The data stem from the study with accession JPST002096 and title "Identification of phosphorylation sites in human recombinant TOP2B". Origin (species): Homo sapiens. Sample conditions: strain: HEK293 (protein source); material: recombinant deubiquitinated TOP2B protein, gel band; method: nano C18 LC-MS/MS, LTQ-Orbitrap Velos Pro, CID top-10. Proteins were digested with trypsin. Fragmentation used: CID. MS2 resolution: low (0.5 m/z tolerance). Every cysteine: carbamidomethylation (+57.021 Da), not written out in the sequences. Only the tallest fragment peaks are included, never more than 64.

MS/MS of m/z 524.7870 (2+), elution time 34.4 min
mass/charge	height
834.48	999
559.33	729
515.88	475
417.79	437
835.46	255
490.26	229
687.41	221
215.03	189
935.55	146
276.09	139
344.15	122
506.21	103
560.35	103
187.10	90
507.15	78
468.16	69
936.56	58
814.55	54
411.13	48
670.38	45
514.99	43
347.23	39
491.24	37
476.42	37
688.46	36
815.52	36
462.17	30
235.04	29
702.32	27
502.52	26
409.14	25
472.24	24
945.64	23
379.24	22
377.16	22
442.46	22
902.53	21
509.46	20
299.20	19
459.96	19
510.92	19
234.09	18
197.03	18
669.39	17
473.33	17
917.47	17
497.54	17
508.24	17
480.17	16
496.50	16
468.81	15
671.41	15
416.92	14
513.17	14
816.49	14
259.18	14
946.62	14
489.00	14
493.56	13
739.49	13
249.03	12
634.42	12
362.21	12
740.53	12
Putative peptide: ITFQPDLSK
Confidence: very high
Elemental formula: C48H77N11O15; Bonds covered: 6 of 8; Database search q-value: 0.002; Precursor neutral mass: 1047.559 Da; Cleavage: one end was not made by the enzyme; Order not shown by the fragments: P5-D6, L7-S8
Peak annotations:
ion	m/z
y3	347.23
y5	559.33
y6	687.41
y7	834.48
y7(2+)	417.79
y8	935.55
b2	215.03
b4	490.26
b6	702.32
b8	902.53
y6-17	670.38
b4-18	472.24
a2	187.10
b3-18 or y6(2+)	344.15
prec-18(2+)	515.88
b4+i	491.24
y5+i	560.35
y6-17+i	671.41
y6+i	688.46
y7+i	835.46
y8+i	936.56